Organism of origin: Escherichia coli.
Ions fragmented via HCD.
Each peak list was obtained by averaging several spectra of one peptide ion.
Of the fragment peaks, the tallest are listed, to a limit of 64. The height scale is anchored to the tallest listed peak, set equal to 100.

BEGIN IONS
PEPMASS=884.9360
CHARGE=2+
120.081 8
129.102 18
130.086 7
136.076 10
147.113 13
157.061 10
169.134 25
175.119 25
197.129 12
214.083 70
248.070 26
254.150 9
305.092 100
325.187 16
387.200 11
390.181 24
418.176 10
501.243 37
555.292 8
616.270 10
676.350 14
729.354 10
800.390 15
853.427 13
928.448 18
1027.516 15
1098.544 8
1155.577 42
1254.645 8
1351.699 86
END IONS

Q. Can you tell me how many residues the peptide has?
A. It has 17 residues.

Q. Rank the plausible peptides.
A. SC[+57.0215]GLPVGAVQAIDNPDR
Certainty: 99%

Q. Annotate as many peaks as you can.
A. 169.134 int. PV-CO, 175.119 y1, 197.129 int. PV, 248.070 b2, 254.150 int. PVG, 305.092 b3, 325.187 int. PVGA, 387.200 y3, 390.181 a4, 418.176 b4, 501.243 y4, 616.270 y5, 676.350 y13++, 729.354 y6, 800.390 y7, 928.448 y8, 1027.516 y9, 1155.577 y11, 1254.645 y12, 1351.699 y13

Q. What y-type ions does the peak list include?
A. y1, y3, y4, y5, y6, y7, y8, y9, y11, y12 and y13.

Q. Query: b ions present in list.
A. b2, b3 and b4.